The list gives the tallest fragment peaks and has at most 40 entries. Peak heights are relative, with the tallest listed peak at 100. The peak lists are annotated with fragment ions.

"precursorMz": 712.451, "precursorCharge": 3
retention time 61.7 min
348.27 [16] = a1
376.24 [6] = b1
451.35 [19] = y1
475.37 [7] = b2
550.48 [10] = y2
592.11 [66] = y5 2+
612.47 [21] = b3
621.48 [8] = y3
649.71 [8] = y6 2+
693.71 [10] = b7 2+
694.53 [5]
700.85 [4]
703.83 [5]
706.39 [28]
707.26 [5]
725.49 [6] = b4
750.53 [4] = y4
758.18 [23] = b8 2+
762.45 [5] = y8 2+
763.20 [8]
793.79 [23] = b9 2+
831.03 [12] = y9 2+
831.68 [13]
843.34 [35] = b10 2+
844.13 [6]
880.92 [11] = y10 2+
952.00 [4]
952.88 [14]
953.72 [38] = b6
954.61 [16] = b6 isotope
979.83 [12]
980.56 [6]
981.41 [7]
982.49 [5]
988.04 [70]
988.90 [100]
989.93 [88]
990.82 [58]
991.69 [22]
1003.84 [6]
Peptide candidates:
1. [TMTpro]-AVHILDK[TMTpro]EAVK[TMTpro] (near certain, 99%)
Modifications: a TMTpro tag on the N-terminus, a TMTpro tag on K7 and a TMTpro tag on K11 | Chemical formula: C79[13C]21H170N18[15N]6O25 | Calculated monoisotopic mass: 2134.3296 Da | Bond coverage: 10 of 10 | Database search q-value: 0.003 | Precursor neutral mass: 2134.331 Da | Stretches of unproven order: none

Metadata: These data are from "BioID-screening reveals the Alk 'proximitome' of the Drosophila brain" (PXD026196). This sample is of Drosophila melanogaster origin. Recorded for this sample: material: larval brain; extract: streptavidin pull-down of biotinylated proteins. The protease used was trypsin. Instrument and fragmentation method: Orbitrap Fusion Lumos, CID. Fragments were measured at unit resolution, so match them within 0.5 m/z.